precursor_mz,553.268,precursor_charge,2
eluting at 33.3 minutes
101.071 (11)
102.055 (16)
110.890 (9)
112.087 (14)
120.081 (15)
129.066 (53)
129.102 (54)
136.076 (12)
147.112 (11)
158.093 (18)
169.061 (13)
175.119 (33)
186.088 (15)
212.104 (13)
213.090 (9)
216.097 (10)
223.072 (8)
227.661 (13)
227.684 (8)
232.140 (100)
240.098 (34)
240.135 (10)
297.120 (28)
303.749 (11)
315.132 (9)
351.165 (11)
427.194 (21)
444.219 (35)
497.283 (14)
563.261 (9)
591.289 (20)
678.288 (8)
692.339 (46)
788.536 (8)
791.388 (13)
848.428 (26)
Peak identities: y1+ +R = 175.119; y2+ +G = 232.140; y4+ +PD = 444.219; y5+ +F = 591.289; y6+ +T = 692.339; y8+ +GV = 848.428; b3+ +EQG = 315.132; y1-NH3+ = 158.093; y4-NH3+ = 427.194; b2-H2O+ = 240.098; b3-H2O+ = 297.120; a1+ = 102.055; internal-QG = 186.088; Q immonium = 101.071; R-NH3 immonium = 112.087; F immonium = 120.081
Interpretation: EQGVTFPDGR
Est. probability: 99%
Chemical formula: C47H72N14O17 | Calculated monoisotopic mass: 1104.5200 Da | Cleavages seen: 7 of 9 | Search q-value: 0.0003 | Organism: Drosophila melanogaster

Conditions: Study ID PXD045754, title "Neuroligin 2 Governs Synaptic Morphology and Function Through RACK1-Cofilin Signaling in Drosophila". Sample organism: Drosophila melanogaster. Conditions of this sample: extract: affinity pull-down. Cleaved with trypsin. Instrument = Q Exactive; fragmentation = HCD.